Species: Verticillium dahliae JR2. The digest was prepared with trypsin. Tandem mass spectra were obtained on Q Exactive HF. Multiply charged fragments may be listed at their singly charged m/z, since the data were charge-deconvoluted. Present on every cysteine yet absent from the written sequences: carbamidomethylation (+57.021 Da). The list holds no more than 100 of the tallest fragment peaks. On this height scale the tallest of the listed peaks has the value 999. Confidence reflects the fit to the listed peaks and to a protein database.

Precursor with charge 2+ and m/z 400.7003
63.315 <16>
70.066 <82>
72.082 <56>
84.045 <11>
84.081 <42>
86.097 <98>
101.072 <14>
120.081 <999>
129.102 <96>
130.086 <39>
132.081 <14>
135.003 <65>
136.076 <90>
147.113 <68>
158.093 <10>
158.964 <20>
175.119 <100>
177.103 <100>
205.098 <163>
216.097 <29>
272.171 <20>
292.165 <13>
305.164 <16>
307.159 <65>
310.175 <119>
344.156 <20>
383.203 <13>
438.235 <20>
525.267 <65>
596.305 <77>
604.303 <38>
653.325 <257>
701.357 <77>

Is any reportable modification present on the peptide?
Negative.

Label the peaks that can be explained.
- 147.113: y1 +K
- 310.175: y2 +Y
- 438.235: y4 +GA
- 525.267: y5 +S
- 596.305: y6 +A
- 653.325: y7 +G
- 205.098: b2 +FG
- 129.102: y1-H2O
- 130.086: y1-NH3
- 292.165: y2-H2O
- 177.103: a2
- 216.097: int. GAS
- 84.081: Imm-K-NH3
- 120.081: Imm-F
- 136.076: Imm-Y

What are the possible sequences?
FGASGAYK
ID confidence: 0.99

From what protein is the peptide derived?
Transketolase (BJF96_g2608, A0A2J8FS45), residues 636 to 643.